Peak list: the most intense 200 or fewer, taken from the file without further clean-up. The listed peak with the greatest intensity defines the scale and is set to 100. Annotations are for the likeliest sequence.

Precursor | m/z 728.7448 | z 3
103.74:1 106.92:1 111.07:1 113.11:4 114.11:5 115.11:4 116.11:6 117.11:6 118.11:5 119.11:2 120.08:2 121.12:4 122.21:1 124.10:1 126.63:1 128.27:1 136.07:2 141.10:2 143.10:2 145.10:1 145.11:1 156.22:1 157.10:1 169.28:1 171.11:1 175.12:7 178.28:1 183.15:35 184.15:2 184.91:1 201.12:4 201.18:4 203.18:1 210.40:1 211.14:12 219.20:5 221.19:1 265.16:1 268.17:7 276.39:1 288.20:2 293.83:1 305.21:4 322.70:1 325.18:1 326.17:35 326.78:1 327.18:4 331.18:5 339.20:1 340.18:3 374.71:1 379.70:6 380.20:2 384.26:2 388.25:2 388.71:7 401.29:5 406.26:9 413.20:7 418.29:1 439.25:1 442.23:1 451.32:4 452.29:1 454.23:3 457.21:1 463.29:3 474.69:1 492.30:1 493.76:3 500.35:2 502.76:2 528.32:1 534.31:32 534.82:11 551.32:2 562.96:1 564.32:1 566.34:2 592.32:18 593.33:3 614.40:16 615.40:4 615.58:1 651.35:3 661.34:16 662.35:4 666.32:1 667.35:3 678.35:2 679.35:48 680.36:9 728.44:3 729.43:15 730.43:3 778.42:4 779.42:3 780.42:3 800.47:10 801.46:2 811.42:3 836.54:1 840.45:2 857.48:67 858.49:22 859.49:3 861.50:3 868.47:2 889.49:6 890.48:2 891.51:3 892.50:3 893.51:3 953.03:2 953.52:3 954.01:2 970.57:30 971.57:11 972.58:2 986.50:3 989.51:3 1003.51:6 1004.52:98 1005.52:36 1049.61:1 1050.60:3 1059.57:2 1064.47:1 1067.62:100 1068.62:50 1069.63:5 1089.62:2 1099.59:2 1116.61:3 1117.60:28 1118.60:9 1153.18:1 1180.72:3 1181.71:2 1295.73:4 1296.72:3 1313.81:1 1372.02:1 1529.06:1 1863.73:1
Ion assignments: y1 at 175.12; y2 at 288.20; y3 at 401.29; y4 at 500.35; y5 at 614.40; y7 at 800.47; y8 at 857.48; y9 at 970.57; y10 at 1067.62; y10^2 at 534.31; y12 at 1295.73; b1 at 406.26; b2 at 463.29; b3 at 592.32; b4 at 679.35; b6 at 889.49; b7 at 1004.52; b8 at 1117.60; y3-17 at 384.26; y8-17 at 840.45; y10-18 at 1049.61; y10-17 at 1050.60; b4-18 at 661.34; b7-18 at 986.50; b8-18 at 1099.59; a6 at 861.50; int(LG) at 171.11; int(PI-28) at 183.15; int(PI) at 211.14; int(PLG) at 268.17; int(PID) at 326.17; int(PLGA) at 339.20; int(SPID) at 413.20; int(PIDI) at 439.25; int(DNVL) at 442.23; reporter ion at 113.11; reporter ion at 114.11; reporter ion at 115.11; reporter ion at 116.11; reporter ion at 117.11; reporter ion at 118.11; reporter ion at 119.11; reporter ion at 121.12; int(PI-28) isotope at 184.15; int(PID) isotope at 327.18; y10^2 isotope at 534.82; b3 isotope at 593.33; y5 isotope at 615.40; b4-18 isotope at 662.35; b4 isotope at 680.36; y7 isotope at 801.46; y8 isotope at 858.49; y8 2nd isotope at 859.49; y9 isotope at 971.57; y9 2nd isotope at 972.58; b7 isotope at 1005.52; y10 isotope at 1068.62; y10 2nd isotope at 1069.63; b8 isotope at 1118.60
Shortlist:
  (itraq8)-TGESPIDIPLGADNVLLR - very strong
Mods: an iTRAQ 8-plex tag on the N-terminus
Formula: C89[13C]7H162N25[15N]O31
Calculated monoisotopic mass: 2183.2105 Da
Precursor mass error: +1.0 ppm
Share of listed intensity explained: 81%
Source protein: Uncharacterized protein (PTTT1_LOCUS21445, A0A8J9S8L0)
Neutral mass: 2183.213 Da

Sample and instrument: The sample analysed here came from Phaeodactylum tricornutum. The protease here was trypsin. The spectra were recorded on LTQ Orbitrap Velos.